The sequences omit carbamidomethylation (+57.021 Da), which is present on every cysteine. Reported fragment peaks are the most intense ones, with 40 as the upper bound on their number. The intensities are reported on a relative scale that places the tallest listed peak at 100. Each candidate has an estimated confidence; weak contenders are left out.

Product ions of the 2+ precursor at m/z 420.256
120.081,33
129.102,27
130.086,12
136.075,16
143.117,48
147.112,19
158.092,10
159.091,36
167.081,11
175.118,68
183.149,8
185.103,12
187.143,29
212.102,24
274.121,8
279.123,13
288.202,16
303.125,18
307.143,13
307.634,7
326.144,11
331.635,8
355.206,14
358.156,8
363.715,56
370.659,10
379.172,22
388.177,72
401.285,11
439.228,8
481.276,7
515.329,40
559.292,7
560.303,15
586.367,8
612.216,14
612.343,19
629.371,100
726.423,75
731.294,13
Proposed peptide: IPNNLLR
ID confidence: confident, 99%
Modifications: none
Monoisotopic mass: 838.5025 Da
Explained intensity: 49%
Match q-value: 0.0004
Residues the ladder does not order: none
Peak labels:
120.081,33 = unassigned
129.102,27 = unassigned
130.086,12 = unassigned
136.075,16 = unassigned
143.117,48 = unassigned
147.112,19 = unassigned
158.092,10 = y1-NH3
159.091,36 = unassigned
167.081,11 = unassigned
175.118,68 = y1
183.149,8 = a2
185.103,12 = unassigned
187.143,29 = unassigned
212.102,24 = int. PN
274.121,8 = unassigned
279.123,13 = unassigned
288.202,16 = y2
303.125,18 = unassigned
307.143,13 = unassigned
307.634,7 = unassigned
326.144,11 = int. PNN
331.635,8 = unassigned
355.206,14 = y6-NH3 2+
358.156,8 = unassigned
363.715,56 = y6 2+
370.659,10 = unassigned
379.172,22 = unassigned
388.177,72 = unassigned
401.285,11 = y3
439.228,8 = b4
481.276,7 = unassigned
515.329,40 = y4
559.292,7 = unassigned
560.303,15 = unassigned
586.367,8 = unassigned
612.216,14 = unassigned
612.343,19 = y5-NH3
629.371,100 = y5
726.423,75 = y6
731.294,13 = unassigned

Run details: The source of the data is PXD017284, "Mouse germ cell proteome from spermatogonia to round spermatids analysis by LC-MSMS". organism=Mus musculus. The sample was digested using trypsin. Tandem mass spectra were obtained on Q Exactive HF by means of HCD fragmentation.